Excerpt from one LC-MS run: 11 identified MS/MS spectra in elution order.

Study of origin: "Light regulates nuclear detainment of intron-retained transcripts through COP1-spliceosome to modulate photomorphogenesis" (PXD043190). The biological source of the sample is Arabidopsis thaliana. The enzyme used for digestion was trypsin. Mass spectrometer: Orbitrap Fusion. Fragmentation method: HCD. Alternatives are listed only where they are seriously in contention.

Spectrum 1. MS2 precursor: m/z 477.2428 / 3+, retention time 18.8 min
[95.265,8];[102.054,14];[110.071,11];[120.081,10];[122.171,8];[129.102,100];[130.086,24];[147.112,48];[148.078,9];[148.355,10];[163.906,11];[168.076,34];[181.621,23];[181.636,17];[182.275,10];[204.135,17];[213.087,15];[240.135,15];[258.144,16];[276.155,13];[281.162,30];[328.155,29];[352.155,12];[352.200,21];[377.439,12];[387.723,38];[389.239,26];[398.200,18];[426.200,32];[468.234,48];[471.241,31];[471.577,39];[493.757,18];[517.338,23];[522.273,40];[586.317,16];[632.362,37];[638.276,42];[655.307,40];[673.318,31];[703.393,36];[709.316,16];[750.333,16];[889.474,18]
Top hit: EEKGPDAADKLEK, probability 0.99
Peak labels:
[95.265,8] "unassigned";[102.054,14] "a1";[110.071,11] "unassigned";[120.081,10] "unassigned";[122.171,8] "unassigned";[129.102,100] "y1-H2O";[130.086,24] "y1-NH3";[147.112,48] "y1";[148.078,9] "unassigned";[148.355,10] "unassigned";[163.906,11] "unassigned";[168.076,34] "unassigned";[181.621,23] "unassigned";[181.636,17] "unassigned";[182.275,10] "unassigned";[204.135,17] "unassigned";[213.087,15] "internal-PD";[240.135,15] "unassigned";[258.144,16] "y2-H2O";[276.155,13] "y2";[281.162,30] "unassigned";[328.155,29] "unassigned";[352.155,12] "unassigned";[352.200,21] "y6++";[377.439,12] "unassigned";[387.723,38] "y7++";[389.239,26] "y3";[398.200,18] "internal-KGPD";[426.200,32] "b4-H2O";[468.234,48] "unassigned";[471.241,31] "precursor-H2O+++";[471.577,39] "precursor-NH3+++";[493.757,18] "y9++";[517.338,23] "y4";[522.273,40] "y10++";[586.317,16] "y11++";[632.362,37] "y5";[638.276,42] "b6-H2O";[655.307,40] "unassigned";[673.318,31] "unassigned";[703.393,36] "y6";[709.316,16] "b7-H2O";[750.333,16] "unassigned";[889.474,18] "y8"

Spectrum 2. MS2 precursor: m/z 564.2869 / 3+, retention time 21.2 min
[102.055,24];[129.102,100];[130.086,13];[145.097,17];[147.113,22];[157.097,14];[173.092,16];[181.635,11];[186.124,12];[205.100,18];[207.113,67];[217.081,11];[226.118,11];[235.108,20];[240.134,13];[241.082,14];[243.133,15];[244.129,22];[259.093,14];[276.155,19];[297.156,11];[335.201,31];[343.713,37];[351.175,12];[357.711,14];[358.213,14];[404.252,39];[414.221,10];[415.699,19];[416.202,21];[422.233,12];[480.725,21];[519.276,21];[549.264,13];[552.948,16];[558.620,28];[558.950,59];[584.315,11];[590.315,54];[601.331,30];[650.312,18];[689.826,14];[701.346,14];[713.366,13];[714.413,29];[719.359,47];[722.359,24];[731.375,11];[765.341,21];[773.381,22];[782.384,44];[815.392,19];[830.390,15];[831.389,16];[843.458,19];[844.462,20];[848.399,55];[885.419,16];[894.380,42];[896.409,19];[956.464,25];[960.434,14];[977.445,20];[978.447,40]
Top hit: KGKASELEEEADKEK, probability 0.99
Peak labels:
[102.055,24] "immonium E";[129.102,100] "y1-H2O";[130.086,13] "y1-NH3";[145.097,17] "unassigned";[147.113,22] "y1";[157.097,14] "unassigned";[173.092,16] "unassigned";[181.635,11] "unassigned";[186.124,12] "b2";[205.100,18] "unassigned";[207.113,67] "unassigned";[217.081,11] "unassigned";[226.118,11] "unassigned";[235.108,20] "unassigned";[240.134,13] "unassigned";[241.082,14] "unassigned";[243.133,15] "unassigned";[244.129,22] "unassigned";[259.093,14] "unassigned";[276.155,19] "y2";[297.156,11] "unassigned";[335.201,31] "unassigned";[343.713,37] "unassigned";[351.175,12] "y6-H2O++";[357.711,14] "b7++";[358.213,14] "unassigned";[404.252,39] "y3";[414.221,10] "unassigned";[415.699,19] "y7-H2O++";[416.202,21] "unassigned";[422.233,12] "b8++";[480.725,21] "unassigned";[519.276,21] "y4";[549.264,13] "unassigned";[552.948,16] "unassigned";[558.620,28] "unassigned";[558.950,59] "unassigned";[584.315,11] "unassigned";[590.315,54] "y5";[601.331,30] "b6";[650.312,18] "unassigned";[689.826,14] "unassigned";[701.346,14] "y6-H2O";[713.366,13] "unassigned";[714.413,29] "b7";[719.359,47] "y6";[722.359,24] "unassigned";[731.375,11] "unassigned";[765.341,21] "unassigned";[773.381,22] "unassigned";[782.384,44] "unassigned";[815.392,19] "unassigned";[830.390,15] "y7-H2O";[831.389,16] "unassigned";[843.458,19] "b8";[844.462,20] "b8 M+1";[848.399,55] "y7";[885.419,16] "unassigned";[894.380,42] "unassigned";[896.409,19] "unassigned";[956.464,25] "unassigned";[960.434,14] "unassigned";[977.445,20] "y8";[978.447,40] "unassigned"

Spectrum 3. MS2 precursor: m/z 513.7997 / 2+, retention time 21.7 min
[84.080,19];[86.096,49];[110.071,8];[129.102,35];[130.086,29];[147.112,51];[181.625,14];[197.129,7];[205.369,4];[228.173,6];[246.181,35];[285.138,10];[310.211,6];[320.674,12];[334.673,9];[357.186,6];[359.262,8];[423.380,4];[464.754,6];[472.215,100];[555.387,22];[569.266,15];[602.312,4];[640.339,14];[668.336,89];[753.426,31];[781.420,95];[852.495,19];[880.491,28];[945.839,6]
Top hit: AREDPVIVK, probability 0.99
Peak labels:
[84.080,19] "immonium K-NH3";[86.096,49] "immonium L/I";[110.071,8] "unassigned";[129.102,35] "y1-H2O";[130.086,29] "y1-NH3";[147.112,51] "y1";[181.625,14] "unassigned";[197.129,7] "internal-PV";[205.369,4] "unassigned";[228.173,6] "y2-H2O";[246.181,35] "y2";[285.138,10] "b5++";[310.211,6] "internal-PVI";[320.674,12] "unassigned";[334.673,9] "b6++";[357.186,6] "b3";[359.262,8] "y3";[423.380,4] "unassigned";[464.754,6] "unassigned";[472.215,100] "b4";[555.387,22] "y5";[569.266,15] "b5";[602.312,4] "unassigned";[640.339,14] "a6";[668.336,89] "b6";[753.426,31] "a7";[781.420,95] "b7";[852.495,19] "a8";[880.491,28] "b8";[945.839,6] "unassigned"

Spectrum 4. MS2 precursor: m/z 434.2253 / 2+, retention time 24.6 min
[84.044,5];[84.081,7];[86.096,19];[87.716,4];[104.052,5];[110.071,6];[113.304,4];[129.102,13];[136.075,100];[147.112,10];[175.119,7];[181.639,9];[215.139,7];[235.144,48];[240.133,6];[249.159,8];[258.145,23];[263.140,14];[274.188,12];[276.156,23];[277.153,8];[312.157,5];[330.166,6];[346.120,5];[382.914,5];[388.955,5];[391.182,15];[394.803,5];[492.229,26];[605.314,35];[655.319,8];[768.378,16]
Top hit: VYLTDEK, probability 0.99
Peak labels:
[84.044,5] "immonium E-H2O";[84.081,7] "immonium K-NH3";[86.096,19] "immonium L/I";[87.716,4] "unassigned";[104.052,5] "unassigned";[110.071,6] "unassigned";[113.304,4] "unassigned";[129.102,13] "y1-H2O";[136.075,100] "immonium Y";[147.112,10] "y1";[175.119,7] "unassigned";[181.639,9] "unassigned";[215.139,7] "internal-LT";[235.144,48] "a2";[240.133,6] "unassigned";[249.159,8] "internal-YL-CO";[258.145,23] "y2-H2O";[263.140,14] "b2";[274.188,12] "unassigned";[276.156,23] "y2";[277.153,8] "internal-YL";[312.157,5] "internal-LTD-H2O";[330.166,6] "internal-LTD";[346.120,5] "unassigned";[382.914,5] "unassigned";[388.955,5] "unassigned";[391.182,15] "y3";[394.803,5] "unassigned";[492.229,26] "y4";[605.314,35] "y5";[655.319,8] "unassigned";[768.378,16] "y6"

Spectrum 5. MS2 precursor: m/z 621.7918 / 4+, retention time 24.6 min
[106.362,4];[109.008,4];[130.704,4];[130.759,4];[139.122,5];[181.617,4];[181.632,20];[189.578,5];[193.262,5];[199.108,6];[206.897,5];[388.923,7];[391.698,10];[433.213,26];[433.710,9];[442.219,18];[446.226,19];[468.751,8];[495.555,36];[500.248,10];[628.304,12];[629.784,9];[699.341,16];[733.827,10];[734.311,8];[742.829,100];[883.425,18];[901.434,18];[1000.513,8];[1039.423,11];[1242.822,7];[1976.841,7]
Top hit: ERVDQATTVPEDESSEHKPSDK, probability 0.90
Peak labels:
[106.362,4] "unassigned";[109.008,4] "unassigned";[130.704,4] "unassigned";[130.759,4] "unassigned";[139.122,5] "unassigned";[181.617,4] "unassigned";[181.632,20] "unassigned";[189.578,5] "unassigned";[193.262,5] "unassigned";[199.108,6] "unassigned";[206.897,5] "unassigned";[388.923,7] "unassigned";[391.698,10] "b7-H2O++";[433.213,26] "unassigned";[433.710,9] "unassigned";[442.219,18] "b8-H2O++";[446.226,19] "y4";[468.751,8] "unassigned";[495.555,36] "y13+++";[500.248,10] "b4";[628.304,12] "b5";[629.784,9] "y11++";[699.341,16] "b6";[733.827,10] "y13-H2O++";[734.311,8] "y13-NH3++";[742.829,100] "y13++";[883.425,18] "b8-H2O";[901.434,18] "b8";[1000.513,8] "b9";[1039.423,11] "unassigned";[1242.822,7] "unassigned";[1976.841,7] "unassigned"

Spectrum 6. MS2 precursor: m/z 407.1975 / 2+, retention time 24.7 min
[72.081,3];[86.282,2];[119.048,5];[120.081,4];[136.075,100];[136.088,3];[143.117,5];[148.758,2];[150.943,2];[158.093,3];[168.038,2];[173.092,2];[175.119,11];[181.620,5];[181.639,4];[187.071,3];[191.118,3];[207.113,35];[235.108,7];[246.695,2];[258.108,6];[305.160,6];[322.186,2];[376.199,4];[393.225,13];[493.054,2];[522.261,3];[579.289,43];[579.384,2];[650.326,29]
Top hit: YAGEAFR, probability 0.99
Peak labels:
[72.081,3] "unassigned";[86.282,2] "unassigned";[119.048,5] "unassigned";[120.081,4] "immonium F";[136.075,100] "immonium Y";[136.088,3] "unassigned";[143.117,5] "unassigned";[148.758,2] "unassigned";[150.943,2] "unassigned";[158.093,3] "y1-NH3";[168.038,2] "unassigned";[173.092,2] "unassigned";[175.119,11] "y1";[181.620,5] "unassigned";[181.639,4] "unassigned";[187.071,3] "internal-GE";[191.118,3] "unassigned";[207.113,35] "a2";[235.108,7] "b2";[246.695,2] "unassigned";[258.108,6] "internal-AGE";[305.160,6] "y2-NH3";[322.186,2] "y2";[376.199,4] "y3-NH3";[393.225,13] "y3";[493.054,2] "unassigned";[522.261,3] "unassigned";[579.289,43] "y5";[579.384,2] "unassigned";[650.326,29] "y6"

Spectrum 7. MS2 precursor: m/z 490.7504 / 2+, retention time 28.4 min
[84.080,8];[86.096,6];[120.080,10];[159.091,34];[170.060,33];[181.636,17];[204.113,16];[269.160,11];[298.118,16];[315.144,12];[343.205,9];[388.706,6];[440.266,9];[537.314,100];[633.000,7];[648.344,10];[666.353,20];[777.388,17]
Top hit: WQEPPPAR, probability 0.99
Peak labels:
[84.080,8] "unassigned";[86.096,6] "unassigned";[120.080,10] "unassigned";[159.091,34] "immonium W";[170.060,33] "unassigned";[181.636,17] "unassigned";[204.113,16] "unassigned";[269.160,11] "y5++";[298.118,16] "b2-NH3";[315.144,12] "b2";[343.205,9] "y3";[388.706,6] "y7-H2O++";[440.266,9] "y4";[537.314,100] "y5";[633.000,7] "unassigned";[648.344,10] "y6-H2O";[666.353,20] "y6";[777.388,17] "y7-NH3"

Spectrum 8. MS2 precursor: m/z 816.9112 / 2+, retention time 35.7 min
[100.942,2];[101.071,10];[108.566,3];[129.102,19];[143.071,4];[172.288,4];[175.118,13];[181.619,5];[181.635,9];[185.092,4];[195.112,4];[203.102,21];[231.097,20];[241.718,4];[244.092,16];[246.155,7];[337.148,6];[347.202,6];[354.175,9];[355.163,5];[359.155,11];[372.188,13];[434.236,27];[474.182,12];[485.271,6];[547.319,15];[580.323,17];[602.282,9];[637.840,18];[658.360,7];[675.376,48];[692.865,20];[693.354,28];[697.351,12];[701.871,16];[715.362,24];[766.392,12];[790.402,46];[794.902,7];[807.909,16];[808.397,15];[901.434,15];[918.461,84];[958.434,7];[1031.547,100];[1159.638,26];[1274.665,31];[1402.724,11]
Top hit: TEQDKLQDQISTAR, probability 0.99
Peak labels:
[100.942,2] "unassigned";[101.071,10] "immonium Q";[108.566,3] "unassigned";[129.102,19] "unassigned";[143.071,4] "unassigned";[172.288,4] "unassigned";[175.118,13] "y1";[181.619,5] "unassigned";[181.635,9] "unassigned";[185.092,4] "unassigned";[195.112,4] "unassigned";[203.102,21] "a2";[231.097,20] "b2";[241.718,4] "unassigned";[244.092,16] "internal-QD";[246.155,7] "y2";[337.148,6] "unassigned";[347.202,6] "y3";[354.175,9] "unassigned";[355.163,5] "unassigned";[359.155,11] "b3";[372.188,13] "internal-QDK";[434.236,27] "y4";[474.182,12] "b4";[485.271,6] "internal-QDKL";[547.319,15] "y5";[580.323,17] "y10++";[602.282,9] "b5";[637.840,18] "y11++";[658.360,7] "unassigned";[675.376,48] "y6";[692.865,20] "y12-H2O++";[693.354,28] "y12-NH3++";[697.351,12] "b6-H2O";[701.871,16] "y12++";[715.362,24] "b6";[766.392,12] "y13++";[790.402,46] "y7";[794.902,7] "unassigned";[807.909,16] "precursor-H2O++";[808.397,15] "precursor-NH3++";[901.434,15] "y8-NH3";[918.461,84] "y8";[958.434,7] "unassigned";[1031.547,100] "y9";[1159.638,26] "y10";[1274.665,31] "y11";[1402.724,11] "y12"

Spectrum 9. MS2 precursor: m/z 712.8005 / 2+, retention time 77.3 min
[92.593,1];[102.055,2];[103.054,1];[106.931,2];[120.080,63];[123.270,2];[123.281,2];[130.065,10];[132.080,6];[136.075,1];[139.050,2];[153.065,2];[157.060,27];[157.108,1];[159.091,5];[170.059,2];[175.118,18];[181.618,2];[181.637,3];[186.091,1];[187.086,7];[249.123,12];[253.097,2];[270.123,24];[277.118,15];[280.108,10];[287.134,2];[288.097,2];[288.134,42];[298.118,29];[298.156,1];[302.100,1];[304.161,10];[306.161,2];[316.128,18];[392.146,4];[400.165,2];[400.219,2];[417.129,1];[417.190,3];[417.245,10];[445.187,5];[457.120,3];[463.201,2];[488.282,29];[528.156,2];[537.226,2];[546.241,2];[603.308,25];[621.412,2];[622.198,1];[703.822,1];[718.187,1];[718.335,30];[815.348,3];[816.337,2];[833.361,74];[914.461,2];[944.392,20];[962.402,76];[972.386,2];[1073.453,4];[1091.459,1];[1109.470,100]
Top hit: EWFEDDDALER, probability 0.99
Peak labels:
[92.593,1] "unassigned";[102.055,2] "a1";[103.054,1] "unassigned";[106.931,2] "unassigned";[120.080,63] "immonium F";[123.270,2] "unassigned";[123.281,2] "unassigned";[130.065,10] "unassigned";[132.080,6] "unassigned";[136.075,1] "unassigned";[139.050,2] "unassigned";[153.065,2] "unassigned";[157.060,27] "unassigned";[157.108,1] "y1-H2O";[159.091,5] "immonium W";[170.059,2] "unassigned";[175.118,18] "y1";[181.618,2] "unassigned";[181.637,3] "unassigned";[186.091,1] "unassigned";[187.086,7] "unassigned";[249.123,12] "internal-FE-CO";[253.097,2] "unassigned";[270.123,24] "unassigned";[277.118,15] "internal-FE";[280.108,10] "unassigned";[287.134,2] "y2-NH3";[288.097,2] "unassigned";[288.134,42] "a2";[298.118,29] "b2-H2O";[298.156,1] "unassigned";[302.100,1] "internal-DDA";[304.161,10] "y2";[306.161,2] "unassigned";[316.128,18] "b2";[392.146,4] "internal-FED";[400.165,2] "unassigned";[400.219,2] "y3-NH3";[417.129,1] "unassigned";[417.190,3] "unassigned";[417.245,10] "y3";[445.187,5] "b3-H2O";[457.120,3] "unassigned";[463.201,2] "b3";[488.282,29] "y4";[528.156,2] "unassigned";[537.226,2] "unassigned";[546.241,2] "unassigned";[603.308,25] "y5";[621.412,2] "unassigned";[622.198,1] "unassigned";[703.822,1] "unassigned";[718.187,1] "unassigned";[718.335,30] "y6";[815.348,3] "y7-H2O";[816.337,2] "y7-NH3";[833.361,74] "y7";[914.461,2] "unassigned";[944.392,20] "y8-H2O";[962.402,76] "y8";[972.386,2] "unassigned";[1073.453,4] "unassigned";[1091.459,1] "y9-H2O";[1109.470,100] "y9"

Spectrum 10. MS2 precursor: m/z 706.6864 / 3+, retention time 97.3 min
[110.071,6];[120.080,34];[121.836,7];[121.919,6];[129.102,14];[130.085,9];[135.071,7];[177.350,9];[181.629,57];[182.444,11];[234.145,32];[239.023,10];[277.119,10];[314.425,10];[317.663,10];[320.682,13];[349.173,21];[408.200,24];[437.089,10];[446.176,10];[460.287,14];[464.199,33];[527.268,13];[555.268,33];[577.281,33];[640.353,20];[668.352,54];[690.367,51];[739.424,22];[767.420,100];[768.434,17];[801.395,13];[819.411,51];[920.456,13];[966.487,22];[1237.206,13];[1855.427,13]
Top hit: GNVHFIVPSSNFELLDDSK, probability 0.99
Peak labels:
[110.071,6] "immonium H";[120.080,34] "immonium F";[121.836,7] "unassigned";[121.919,6] "unassigned";[129.102,14] "y1-H2O";[130.085,9] "y1-NH3";[135.071,7] "unassigned";[177.350,9] "unassigned";[181.629,57] "unassigned";[182.444,11] "unassigned";[234.145,32] "y2";[239.023,10] "unassigned";[277.119,10] "internal-FE";[314.425,10] "unassigned";[317.663,10] "unassigned";[320.682,13] "unassigned";[349.173,21] "y3";[408.200,24] "b4";[437.089,10] "unassigned";[446.176,10] "unassigned";[460.287,14] "unassigned";[464.199,33] "y4";[527.268,13] "unassigned";[555.268,33] "b5";[577.281,33] "y5";[640.353,20] "a6";[668.352,54] "b6";[690.367,51] "y6";[739.424,22] "a7";[767.420,100] "b7";[768.434,17] "unassigned";[801.395,13] "y7-H2O";[819.411,51] "y7";[920.456,13] "unassigned";[966.487,22] "y8";[1237.206,13] "unassigned";[1855.427,13] "unassigned"

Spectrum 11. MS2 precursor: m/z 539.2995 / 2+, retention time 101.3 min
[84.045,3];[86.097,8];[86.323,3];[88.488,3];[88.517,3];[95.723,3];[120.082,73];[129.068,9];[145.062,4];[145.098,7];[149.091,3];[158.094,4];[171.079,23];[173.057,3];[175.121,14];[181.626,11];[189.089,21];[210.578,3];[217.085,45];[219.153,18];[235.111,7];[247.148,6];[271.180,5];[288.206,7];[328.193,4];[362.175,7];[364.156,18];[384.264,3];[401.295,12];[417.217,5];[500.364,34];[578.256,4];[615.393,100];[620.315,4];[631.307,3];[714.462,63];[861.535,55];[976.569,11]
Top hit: TDFVDVLLR, probability 0.99
Peak labels:
[84.045,3] "unassigned";[86.097,8] "immonium L/I";[86.323,3] "unassigned";[88.488,3] "unassigned";[88.517,3] "unassigned";[95.723,3] "unassigned";[120.082,73] "immonium F";[129.068,9] "unassigned";[145.062,4] "unassigned";[145.098,7] "unassigned";[149.091,3] "unassigned";[158.094,4] "y1-NH3";[171.079,23] "unassigned";[173.057,3] "unassigned";[175.121,14] "y1";[181.626,11] "unassigned";[189.089,21] "a2";[210.578,3] "unassigned";[217.085,45] "b2";[219.153,18] "internal-FV-CO";[235.111,7] "unassigned";[247.148,6] "internal-FV";[271.180,5] "y2-NH3";[288.206,7] "y2";[328.193,4] "internal-DVL";[362.175,7] "internal-DFV";[364.156,18] "b3";[384.264,3] "y3-NH3";[401.295,12] "y3";[417.217,5] "unassigned";[500.364,34] "y4";[578.256,4] "b5";[615.393,100] "y5";[620.315,4] "unassigned";[631.307,3] "unassigned";[714.462,63] "y6";[861.535,55] "y7";[976.569,11] "y8"